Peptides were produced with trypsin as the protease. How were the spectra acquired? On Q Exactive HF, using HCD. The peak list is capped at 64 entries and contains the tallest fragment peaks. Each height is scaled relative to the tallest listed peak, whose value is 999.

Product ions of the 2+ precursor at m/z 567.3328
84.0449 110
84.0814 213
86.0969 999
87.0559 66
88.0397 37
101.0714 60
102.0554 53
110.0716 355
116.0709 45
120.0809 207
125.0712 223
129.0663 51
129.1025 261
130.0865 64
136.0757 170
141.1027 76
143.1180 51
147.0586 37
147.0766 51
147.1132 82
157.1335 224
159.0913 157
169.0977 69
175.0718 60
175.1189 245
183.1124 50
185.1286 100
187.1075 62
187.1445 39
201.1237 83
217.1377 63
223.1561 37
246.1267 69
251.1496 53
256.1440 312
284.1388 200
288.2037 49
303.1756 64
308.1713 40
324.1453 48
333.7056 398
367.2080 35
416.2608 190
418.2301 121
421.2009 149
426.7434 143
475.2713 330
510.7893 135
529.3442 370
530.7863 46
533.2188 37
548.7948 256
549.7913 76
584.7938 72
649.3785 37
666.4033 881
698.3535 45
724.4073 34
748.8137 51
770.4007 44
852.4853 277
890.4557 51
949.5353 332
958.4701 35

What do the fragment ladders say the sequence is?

With a charge of 2+, the precursor at m/z 567.3328 amounts to 1132.651 Da as a neutral molecule.

Reading the y ions from the C-terminus, with water plus a proton (19.018) as the start:
y1 175.1189: +156.1011 = R
y2 303.1756: +128.0567 = Q
y3 416.2608: +113.0852 = L/I
y4 529.3442: +113.0834 = L/I
y5 666.4033: +137.0591 = H
y6 852.4853: +186.0820 = W
y7 949.5353: +97.0500 = P
Intact peptide (MH+) less the final y ion: 184.12 = a gap, perhaps A + L/I

Together the steps give (184.12 Da)PWHLLQR, with each open stretch written as its mass. L = Leu or Ile.

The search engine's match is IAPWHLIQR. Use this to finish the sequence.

184.12: IA, 184.121 by calculation
Calculated mass 1132.651 Da; observed 1132.651 Da.

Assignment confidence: secure
Peak annotations:
| m/z | ion |
|---|---|
| 84.04 | immonium Q-NH3 |
| 86.10 | immonium L/I |
| 101.07 | immonium Q |
| 110.07 | immonium H |
| 141.10 | int AP-CO |
| 157.13 | a2 |
| 159.09 | immonium W |
| 169.10 | int AP |
| 175.12 | y1 |
| 185.13 | b2 |
| 223.16 | int HL-CO |
| 251.15 | int HL |
| 256.14 | int PW-CO |
| 284.14 | int PW |
| 303.18 | y2 |
| 324.15 | int WH |
| 333.71 | y5++ |
| 416.26 | y3 |
| 418.23 | y6-NH3++ |
| 421.20 | int PWH |
| 426.74 | y6++ |
| 475.27 | y7++ |
| 510.79 | y8++ |
| 529.34 | y4 |
| 649.38 | y5-NH3 |
| 666.40 | y5 |
| 852.49 | y6 |
| 949.54 | y7 |